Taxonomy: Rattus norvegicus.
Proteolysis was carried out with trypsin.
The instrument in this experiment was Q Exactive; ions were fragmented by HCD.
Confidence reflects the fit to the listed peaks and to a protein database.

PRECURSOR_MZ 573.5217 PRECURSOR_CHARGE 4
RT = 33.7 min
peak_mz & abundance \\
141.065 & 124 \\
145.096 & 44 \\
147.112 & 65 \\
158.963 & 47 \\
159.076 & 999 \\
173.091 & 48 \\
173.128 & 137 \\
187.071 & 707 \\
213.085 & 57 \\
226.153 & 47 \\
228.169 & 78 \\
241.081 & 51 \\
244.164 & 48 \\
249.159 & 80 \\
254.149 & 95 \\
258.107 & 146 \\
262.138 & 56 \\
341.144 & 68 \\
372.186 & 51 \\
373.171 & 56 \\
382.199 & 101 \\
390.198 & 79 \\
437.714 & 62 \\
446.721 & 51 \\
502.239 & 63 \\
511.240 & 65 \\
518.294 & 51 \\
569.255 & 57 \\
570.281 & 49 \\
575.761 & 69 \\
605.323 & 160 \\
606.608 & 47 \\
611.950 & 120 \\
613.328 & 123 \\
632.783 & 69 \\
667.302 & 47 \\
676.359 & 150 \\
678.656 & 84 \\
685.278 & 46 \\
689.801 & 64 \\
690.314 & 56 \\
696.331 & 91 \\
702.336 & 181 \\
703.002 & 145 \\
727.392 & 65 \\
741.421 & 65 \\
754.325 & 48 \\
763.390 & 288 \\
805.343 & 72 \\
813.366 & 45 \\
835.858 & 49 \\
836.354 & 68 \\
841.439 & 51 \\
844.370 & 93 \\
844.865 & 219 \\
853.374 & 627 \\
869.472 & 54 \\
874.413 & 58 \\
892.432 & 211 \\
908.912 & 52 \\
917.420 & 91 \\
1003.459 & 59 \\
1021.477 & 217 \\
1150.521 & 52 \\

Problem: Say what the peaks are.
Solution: 147.11 is y1 +K | 262.14 is y2 +D | 390.20 is y3 +Q | 518.29 is y4 +K | 605.32 is y5 +S | 676.36 is y6 +A | 763.39 is y7 +S | 382.20 is y7^2+ | 892.43 is y8 +E | 446.72 is y8^2+ | 1021.48 is y9 +E | 511.24 is y9^2+ | 1150.52 is y10 +E | 575.76 is y10^2+ | 632.78 is y11^2+ +N | 689.80 is y12^2+ +N | 754.33 is y13^2+ +E | 853.37 is y15^2+ +PT | 569.26 is y15^3+ | 917.42 is y16^2+ +K | 611.95 is y16^3+ | 678.66 is y18^3+ +TV | 702.34 is y19^3+ +A | 187.07 is b2 +DA | 258.11 is b3 +A | 372.19 is y3-18 | 373.17 is y3-17 | 437.71 is y8-18^2+ | 1003.46 is y9-18 | 502.24 is y9-18^2+ | 844.37 is y15-18^2+ | 844.87 is y15-17^2+ | 908.91 is y16-17^2+ | 341.14 is b4-18 | 159.08 is a2 | 145.10 is AT-28 internal | 173.09 is AT internal | 226.15 is KP internal | 228.17 is VK internal | 685.28 is PTENNE internal

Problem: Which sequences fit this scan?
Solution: DAATVKPTENNEEESASKQDK
Reliability: high
Alternatives: none found

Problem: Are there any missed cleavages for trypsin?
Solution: 1; cleavage was missed after K18.